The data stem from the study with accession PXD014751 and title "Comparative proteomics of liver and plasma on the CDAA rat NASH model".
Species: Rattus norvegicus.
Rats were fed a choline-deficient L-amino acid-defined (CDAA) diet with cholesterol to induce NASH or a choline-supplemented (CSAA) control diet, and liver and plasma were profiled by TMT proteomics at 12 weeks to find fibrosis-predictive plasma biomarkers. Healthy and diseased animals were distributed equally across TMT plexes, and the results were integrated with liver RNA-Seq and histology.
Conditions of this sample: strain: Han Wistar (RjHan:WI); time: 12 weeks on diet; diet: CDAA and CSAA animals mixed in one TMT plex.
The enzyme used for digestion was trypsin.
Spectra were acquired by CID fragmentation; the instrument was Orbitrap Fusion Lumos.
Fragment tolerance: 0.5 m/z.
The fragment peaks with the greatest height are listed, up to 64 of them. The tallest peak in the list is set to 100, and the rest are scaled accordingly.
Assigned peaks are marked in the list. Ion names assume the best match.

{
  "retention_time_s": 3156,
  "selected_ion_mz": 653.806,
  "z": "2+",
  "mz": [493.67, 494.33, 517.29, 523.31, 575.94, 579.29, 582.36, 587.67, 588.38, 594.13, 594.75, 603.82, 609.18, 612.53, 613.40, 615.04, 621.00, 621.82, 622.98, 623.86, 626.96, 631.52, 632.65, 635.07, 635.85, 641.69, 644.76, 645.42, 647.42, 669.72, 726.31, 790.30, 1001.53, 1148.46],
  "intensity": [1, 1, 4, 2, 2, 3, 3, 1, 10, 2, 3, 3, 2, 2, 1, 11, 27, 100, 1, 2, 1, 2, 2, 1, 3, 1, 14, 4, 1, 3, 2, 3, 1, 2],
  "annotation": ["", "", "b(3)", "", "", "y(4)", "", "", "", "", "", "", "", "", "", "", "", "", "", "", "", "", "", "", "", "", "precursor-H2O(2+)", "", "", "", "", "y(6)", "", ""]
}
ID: [TMT6plex]-TGEPNM[Oxidation]C[Carbamidomethyl]PR, speculative, 30%